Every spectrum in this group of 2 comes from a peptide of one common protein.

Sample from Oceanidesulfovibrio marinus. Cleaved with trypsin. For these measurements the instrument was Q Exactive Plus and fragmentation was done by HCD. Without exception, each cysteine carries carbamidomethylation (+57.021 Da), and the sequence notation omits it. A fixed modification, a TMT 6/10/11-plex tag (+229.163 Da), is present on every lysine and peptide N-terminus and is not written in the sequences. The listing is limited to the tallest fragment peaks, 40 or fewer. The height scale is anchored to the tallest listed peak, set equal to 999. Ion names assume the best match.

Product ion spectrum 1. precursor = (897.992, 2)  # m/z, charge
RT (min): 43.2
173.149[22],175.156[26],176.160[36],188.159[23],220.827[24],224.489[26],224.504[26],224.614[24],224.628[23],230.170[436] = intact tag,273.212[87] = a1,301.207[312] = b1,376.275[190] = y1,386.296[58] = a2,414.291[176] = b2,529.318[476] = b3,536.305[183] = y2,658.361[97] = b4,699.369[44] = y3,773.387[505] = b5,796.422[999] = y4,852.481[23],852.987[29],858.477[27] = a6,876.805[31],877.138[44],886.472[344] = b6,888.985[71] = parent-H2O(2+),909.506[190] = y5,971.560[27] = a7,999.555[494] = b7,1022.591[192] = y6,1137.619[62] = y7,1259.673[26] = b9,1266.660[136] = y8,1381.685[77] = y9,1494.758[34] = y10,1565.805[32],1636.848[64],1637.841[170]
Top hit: AIDEDILPYCK
Match confidence: almost certain, 99%

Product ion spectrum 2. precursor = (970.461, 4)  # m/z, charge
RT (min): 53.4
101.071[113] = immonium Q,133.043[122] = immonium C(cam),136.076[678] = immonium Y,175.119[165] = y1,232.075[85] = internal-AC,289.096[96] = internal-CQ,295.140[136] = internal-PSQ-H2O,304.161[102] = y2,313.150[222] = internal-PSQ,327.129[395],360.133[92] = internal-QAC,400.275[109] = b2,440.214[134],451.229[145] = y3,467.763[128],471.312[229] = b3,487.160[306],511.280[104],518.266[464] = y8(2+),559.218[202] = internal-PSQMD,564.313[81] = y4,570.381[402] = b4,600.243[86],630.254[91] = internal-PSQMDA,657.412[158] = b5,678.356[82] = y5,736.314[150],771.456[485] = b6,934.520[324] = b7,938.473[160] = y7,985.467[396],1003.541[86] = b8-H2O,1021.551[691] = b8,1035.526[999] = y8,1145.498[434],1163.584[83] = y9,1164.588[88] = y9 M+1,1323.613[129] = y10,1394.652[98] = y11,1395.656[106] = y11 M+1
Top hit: AVAVSNYSPSQMDAFGAACSLQACQPPYNLFER
Match confidence: almost certain, 99%

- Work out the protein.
  Aldo/keto reductase (DQK91_07495, A0A6P1ZMS0).

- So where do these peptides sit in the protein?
  AVAVSNYSPSQMDAFGAACSLQACQPPYNLFER (152-184), AIDEDILPYCK (185-195).

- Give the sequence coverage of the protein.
  13% of the protein: 44 of 329 residues.